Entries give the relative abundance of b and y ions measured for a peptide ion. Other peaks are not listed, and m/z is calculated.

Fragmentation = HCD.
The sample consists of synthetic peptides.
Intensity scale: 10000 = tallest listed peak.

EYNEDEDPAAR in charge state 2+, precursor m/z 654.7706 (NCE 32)
mass:175.119, y:1500, label:y1
mass:246.156, y:800, label:y2
mass:293.113, y:600, label:b2
mass:317.193, y:400, label:y3
mass:407.156, y:300, label:b3
mass:414.246, y:10000, label:y4
mass:529.273, y:1300, label:y5
mass:658.315, y:2100, label:y6
mass:773.342, y:3501, label:y7
mass:902.385, y:2000, label:y8
mass:1016.428, y:2500, label:y9

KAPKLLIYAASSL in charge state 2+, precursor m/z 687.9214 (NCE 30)
mass:132.102, y:2500, label:y1
mass:200.139, y:2800, label:b2
mass:219.134, y:10000, label:y2
mass:297.192, y:400, label:b3
mass:306.166, y:3301, label:y3
mass:377.203, y:1000, label:y4
mass:425.287, y:300, label:b4
mass:448.240, y:1200, label:y5
mass:464.305, y:500, label:b8^2+
mass:499.823, y:2400, label:b9^2+
mass:535.342, y:3101, label:b10^2+
mass:538.371, y:1100, label:b5
mass:578.858, y:2200, label:b11^2+
mass:588.355, y:1400, label:y11^2+
mass:611.304, y:1400, label:y6
mass:622.374, y:800, label:b12^2+
mass:651.455, y:2600, label:b6
mass:724.388, y:400, label:y7
mass:764.539, y:4700, label:b7
mass:837.472, y:400, label:y8
mass:927.603, y:3101, label:b8
mass:998.640, y:4399, label:b9
mass:1069.677, y:5801, label:b10
mass:1156.709, y:3101, label:b11
mass:1175.703, y:1700, label:y11
mass:1246.741, y:500, label:y12

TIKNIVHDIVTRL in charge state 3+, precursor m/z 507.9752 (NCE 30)
mass:132.102, y:300, label:y1
mass:215.139, y:1400, label:b2
mass:389.251, y:500, label:y3
mass:403.748, y:700, label:b7^2+
mass:427.248, y:2800, label:y7^2+
mass:457.277, y:300, label:b4
mass:461.261, y:1801, label:b8^2+
mass:476.782, y:700, label:y8^2+
mass:488.319, y:1700, label:y4
mass:517.803, y:300, label:b9^2+
mass:533.324, y:400, label:y9^2+
mass:570.361, y:700, label:b5
mass:590.346, y:2800, label:y10^2+
mass:601.403, y:1899, label:y5
mass:654.393, y:10000, label:y11^2+
mass:669.429, y:700, label:b6
mass:710.935, y:400, label:y12^2+
mass:716.430, y:3000, label:y6
mass:853.489, y:1700, label:y7
mass:952.557, y:600, label:y8
mass:1065.641, y:200, label:y9
mass:1179.684, y:100, label:y10

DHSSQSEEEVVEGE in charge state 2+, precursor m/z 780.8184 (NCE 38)
mass:148.060, y:4800, label:y1
mass:205.082, y:3701, label:y2
mass:253.093, y:3701, label:b2
mass:334.124, y:800, label:y3
mass:340.125, y:1899, label:b3
mass:386.149, y:300, label:b7^2+
mass:427.157, y:800, label:b4
mass:433.193, y:300, label:y4
mass:450.670, y:500, label:b8^2+
mass:515.191, y:400, label:b9^2+
mass:555.216, y:2400, label:b5
mass:564.726, y:100, label:b10^2+
mass:614.260, y:200, label:b11^2+
mass:642.248, y:1600, label:b6
mass:771.290, y:3301, label:b7
mass:900.333, y:4500, label:b8
mass:1029.376, y:10000, label:b9
mass:1128.444, y:3601, label:b10
mass:1227.512, y:400, label:b11

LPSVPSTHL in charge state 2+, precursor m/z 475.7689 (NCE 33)
mass:132.102, y:100, label:y1
mass:211.144, y:900, label:b2
mass:269.161, y:2100, label:y2
mass:277.650, y:600, label:y5^2+
mass:298.176, y:800, label:b3
mass:327.184, y:100, label:y6^2+
mass:370.208, y:700, label:y3
mass:397.245, y:200, label:b4
mass:410.222, y:200, label:b8^2+
mass:419.227, y:3501, label:y8^2+
mass:457.241, y:500, label:y4
mass:554.293, y:10000, label:y5
mass:653.362, y:1300, label:y6
mass:740.394, y:2500, label:y7
mass:837.446, y:1000, label:y8

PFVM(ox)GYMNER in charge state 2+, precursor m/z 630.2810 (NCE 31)
mass:175.119, y:1700, label:y1
mass:245.128, y:10000, label:b2
mass:304.162, y:200, label:y2
mass:344.197, y:3000, label:b3
mass:418.204, y:700, label:y3
mass:458.686, y:900, label:y7^2+
mass:491.232, y:1100, label:b4
mass:508.220, y:900, label:y8^2+
mass:549.245, y:1500, label:y4
mass:581.755, y:500, label:y9^2+
mass:711.317, y:200, label:b6
mass:712.308, y:1300, label:y5
mass:769.330, y:7002, label:y6
mass:916.365, y:5698, label:y7
mass:1015.434, y:5601, label:y8
mass:1162.502, y:1899, label:y9

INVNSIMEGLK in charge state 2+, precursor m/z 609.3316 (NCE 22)
mass:147.113, y:1111, label:y1
mass:228.134, y:10000, label:b2
mass:317.218, y:741, label:y3
mass:327.203, y:3333, label:b3
mass:441.246, y:1111, label:b4
mass:446.261, y:741, label:y4
mass:495.768, y:741, label:y9^2+
mass:528.278, y:370, label:b5
mass:552.790, y:1482, label:y10^2+
mass:577.301, y:2222, label:y5
mass:641.362, y:370, label:b6
mass:690.385, y:1482, label:y6
mass:777.417, y:3333, label:y7
mass:891.460, y:8521, label:y8
mass:990.529, y:10000, label:y9
mass:1071.550, y:370, label:b10
mass:1104.572, y:2593, label:y10

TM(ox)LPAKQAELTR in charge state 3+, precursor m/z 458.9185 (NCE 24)
mass:175.119, y:300, label:y1
mass:249.090, y:3601, label:b2
mass:276.167, y:400, label:y2
mass:359.198, y:300, label:y6^2+
mass:362.174, y:1400, label:b3
mass:389.251, y:800, label:y3
mass:423.246, y:800, label:y7^2+
mass:429.231, y:200, label:b8^2+
mass:458.764, y:1600, label:y8^2+
mass:493.752, y:200, label:b9^2+
mass:507.291, y:10000, label:y9^2+
mass:518.293, y:1300, label:y4
mass:530.264, y:300, label:b5
mass:563.833, y:9199, label:y10^2+
mass:589.330, y:1600, label:y5
mass:637.350, y:1100, label:y11^2+
mass:658.359, y:300, label:b6
mass:717.389, y:900, label:y6
mass:786.418, y:100, label:b7
mass:845.484, y:300, label:y7
mass:916.521, y:300, label:y8
mass:1013.574, y:200, label:y9

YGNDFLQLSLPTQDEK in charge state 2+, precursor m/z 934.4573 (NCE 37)
mass:147.113, y:500, label:y1
mass:221.092, y:900, label:b2
mass:276.155, y:1100, label:y2
mass:335.135, y:1000, label:b3
mass:391.182, y:1200, label:y3
mass:450.162, y:1801, label:b4
mass:519.241, y:1400, label:y4
mass:597.230, y:400, label:b5
mass:620.289, y:1300, label:y5
mass:710.314, y:200, label:b6
mass:717.341, y:10000, label:y6
mass:830.425, y:1300, label:y7
mass:917.457, y:1600, label:y8
mass:1030.542, y:1000, label:y9
mass:1158.600, y:300, label:y10
mass:1271.684, y:200, label:y11